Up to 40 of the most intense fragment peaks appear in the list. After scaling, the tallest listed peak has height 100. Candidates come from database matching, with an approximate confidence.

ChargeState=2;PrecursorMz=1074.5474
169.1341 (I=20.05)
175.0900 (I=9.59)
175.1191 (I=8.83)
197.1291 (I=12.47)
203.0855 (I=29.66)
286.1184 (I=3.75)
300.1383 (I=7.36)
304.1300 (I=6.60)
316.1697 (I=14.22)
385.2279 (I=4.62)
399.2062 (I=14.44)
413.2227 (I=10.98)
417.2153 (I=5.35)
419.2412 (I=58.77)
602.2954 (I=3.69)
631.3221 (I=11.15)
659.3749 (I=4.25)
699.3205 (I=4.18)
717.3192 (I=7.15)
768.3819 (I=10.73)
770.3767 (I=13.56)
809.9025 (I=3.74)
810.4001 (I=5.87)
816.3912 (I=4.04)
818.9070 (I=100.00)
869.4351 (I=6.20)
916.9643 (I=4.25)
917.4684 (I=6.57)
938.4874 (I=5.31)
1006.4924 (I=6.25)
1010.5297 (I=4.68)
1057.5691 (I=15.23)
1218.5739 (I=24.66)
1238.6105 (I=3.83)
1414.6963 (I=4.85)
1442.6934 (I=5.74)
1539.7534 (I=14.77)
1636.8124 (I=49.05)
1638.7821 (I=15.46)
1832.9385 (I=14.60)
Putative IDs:
  MAIPVPPGFYHAVHPDPFR (99%)
Modifications: none | Theoretical neutral mass: 2147.0775 Da | Error: +1.3 ppm | Matched intensity: 78% | Backbone bonds with an ion: 12 of 18 | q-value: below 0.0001 | Protein: Alanine--glyoxylate aminotransferase 2, mitochondrial (A0A8R1WNA8) | Taxon: Bombyx mori | Neutral mass: 2147.080 Da | Residues the ladder does not order: M1-A2, G8-F9, Y10-H11, A12-V13, P15-D16, P17-F18
Fragment ions:
internal-PV-CO 169.1341
a2 175.0900
y1 175.1191
internal-PV 197.1291
b2 203.0855
b3 316.1697
a4 385.2279
internal-PPGF 399.2062
b4 413.2227
y3 419.2412
y5 631.3221
y6 768.3819
y13++ 770.3767
y14-H2O++ 809.9025
y14-NH3++ 810.4001
y14++ 818.9070
y16++ 916.9643
y16++ iso1 917.4684
y8 938.4874
y10 1238.6105
y12 1442.6934
y13 1539.7534
y14 1636.8124
y16 1832.9385

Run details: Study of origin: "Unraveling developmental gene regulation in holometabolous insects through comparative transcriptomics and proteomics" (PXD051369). Biological source: Bombyx mori. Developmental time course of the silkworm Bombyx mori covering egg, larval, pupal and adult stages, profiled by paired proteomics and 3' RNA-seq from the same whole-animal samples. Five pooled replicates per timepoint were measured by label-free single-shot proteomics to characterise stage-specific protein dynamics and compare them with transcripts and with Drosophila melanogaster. Proteins were cut into peptides with trypsin. Which instrument and fragmentation? Orbitrap Exploris 480 and HCD.